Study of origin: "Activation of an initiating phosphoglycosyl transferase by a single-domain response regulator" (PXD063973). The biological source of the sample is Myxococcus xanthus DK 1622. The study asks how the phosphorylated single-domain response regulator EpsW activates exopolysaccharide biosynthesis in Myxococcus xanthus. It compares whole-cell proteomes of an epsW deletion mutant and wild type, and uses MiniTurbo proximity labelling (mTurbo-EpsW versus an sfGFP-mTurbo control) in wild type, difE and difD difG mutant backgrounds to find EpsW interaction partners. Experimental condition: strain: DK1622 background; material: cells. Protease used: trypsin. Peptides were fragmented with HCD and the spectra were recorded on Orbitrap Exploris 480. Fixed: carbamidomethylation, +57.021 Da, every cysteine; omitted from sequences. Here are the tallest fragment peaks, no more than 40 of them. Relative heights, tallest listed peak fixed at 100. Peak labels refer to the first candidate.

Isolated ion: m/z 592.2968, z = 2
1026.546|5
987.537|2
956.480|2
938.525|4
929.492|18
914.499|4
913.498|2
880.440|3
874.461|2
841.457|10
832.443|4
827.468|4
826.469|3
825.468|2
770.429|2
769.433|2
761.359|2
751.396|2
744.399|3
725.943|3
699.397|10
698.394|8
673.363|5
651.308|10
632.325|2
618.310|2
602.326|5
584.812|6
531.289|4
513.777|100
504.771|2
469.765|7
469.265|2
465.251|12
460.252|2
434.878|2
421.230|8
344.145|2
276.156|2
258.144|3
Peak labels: 698.394 -> y6, 769.433 -> y7, 469.265 -> y9^2+
Putative peptide: DMPAAPGQQLR
ID confidence: 90%
Close rivals: none
Monoisotopic mass: 1182.5815 Da | Matched intensity: 5% | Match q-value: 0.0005 | Protein match: Non-ribosomal peptide synthetase (MXAN_4296, Q1D4F2) | Species: Myxococcus xanthus | Observed mass: 1182.579 Da | Stretches of unproven order: D1-M2, P3-A4, P6-R11
Likely co-fragmented peptide: ASPPTLNEVEK/2 at m/z 592.81, with 276.156 -> y2, 618.310 -> y5, 832.443 -> y7, 929.492 -> y8, 1026.546 -> y9